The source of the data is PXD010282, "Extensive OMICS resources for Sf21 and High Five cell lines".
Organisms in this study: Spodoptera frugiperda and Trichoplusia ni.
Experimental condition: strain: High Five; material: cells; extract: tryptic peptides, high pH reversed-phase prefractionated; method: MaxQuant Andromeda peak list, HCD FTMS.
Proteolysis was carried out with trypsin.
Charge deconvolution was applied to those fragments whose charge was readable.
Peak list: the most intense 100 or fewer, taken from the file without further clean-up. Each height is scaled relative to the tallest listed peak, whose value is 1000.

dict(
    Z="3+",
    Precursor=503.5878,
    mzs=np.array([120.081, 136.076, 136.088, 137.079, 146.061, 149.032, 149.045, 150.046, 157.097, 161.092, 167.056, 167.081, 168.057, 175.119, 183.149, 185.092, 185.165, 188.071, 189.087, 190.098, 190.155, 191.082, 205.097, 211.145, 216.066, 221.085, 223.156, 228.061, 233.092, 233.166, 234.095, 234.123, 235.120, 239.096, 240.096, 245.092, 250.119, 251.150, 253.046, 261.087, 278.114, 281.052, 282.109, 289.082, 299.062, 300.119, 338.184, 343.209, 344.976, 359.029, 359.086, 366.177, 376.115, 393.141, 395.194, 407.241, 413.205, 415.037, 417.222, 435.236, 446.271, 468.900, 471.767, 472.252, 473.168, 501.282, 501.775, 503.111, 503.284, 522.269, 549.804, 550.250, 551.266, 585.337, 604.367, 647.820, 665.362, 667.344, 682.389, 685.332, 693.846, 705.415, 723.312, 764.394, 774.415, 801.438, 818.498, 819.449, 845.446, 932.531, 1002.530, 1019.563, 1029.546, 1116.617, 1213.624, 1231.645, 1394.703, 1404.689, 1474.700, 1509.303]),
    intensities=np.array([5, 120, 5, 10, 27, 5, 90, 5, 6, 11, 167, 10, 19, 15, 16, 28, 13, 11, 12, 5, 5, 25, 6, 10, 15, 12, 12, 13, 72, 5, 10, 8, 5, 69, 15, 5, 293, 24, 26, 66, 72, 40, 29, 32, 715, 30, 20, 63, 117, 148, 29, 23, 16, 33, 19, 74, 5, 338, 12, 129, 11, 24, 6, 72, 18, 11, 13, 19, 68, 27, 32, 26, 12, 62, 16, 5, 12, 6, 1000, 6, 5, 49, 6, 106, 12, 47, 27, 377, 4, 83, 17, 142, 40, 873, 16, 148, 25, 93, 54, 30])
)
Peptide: NYDPSLHPLEAPR
Est. probability: 99%
Chemical formula: C67H101N19O21 | Calculated monoisotopic mass: 1507.7419 Da | Error: -0.2 ppm | Matched intensity: 58% | Bonds covered: 11 of 12 | Taxon: Trichoplusia ni | Residues the ladder does not order: A11-P12
Peak assignments: 175.119 -> y1; 343.209 -> y3; 472.252 -> y4; 585.337 -> y5; 682.389 -> y6; 819.449 -> y7; 932.531 -> y8; 1019.563 -> y9; 1116.617 -> y10; 1231.645 -> y11; 1394.703 -> y12; 278.114 -> b2; 393.141 -> b3; 665.362 -> y6-NH3; 801.438 -> y7-H2O; 1002.530 -> y9-NH3; 501.282 -> y9-H2O++; 501.775 -> y9-NH3++; 549.804 -> y10-H2O++; 1213.624 -> y11-H2O; 261.087 -> b2-NH3; 376.115 -> b3-NH3; 473.168 -> b4-NH3; 250.119 -> a2; 157.097 -> PS-CO internal; 167.081 -> PS-H2O internal; 183.149 -> PL-CO internal; 185.092 -> PS internal; 211.145 -> PL internal; 223.156 -> LH-CO internal; 235.120 -> HP internal; 251.150 -> LH internal; 282.109 -> DPS-H2O internal; 300.119 -> DPS internal; 338.184 -> SLH internal; 413.205 -> DPSL internal; 435.236 -> PSLH internal; 136.076 -> Y immonium; 137.079 -> Y immonium iso1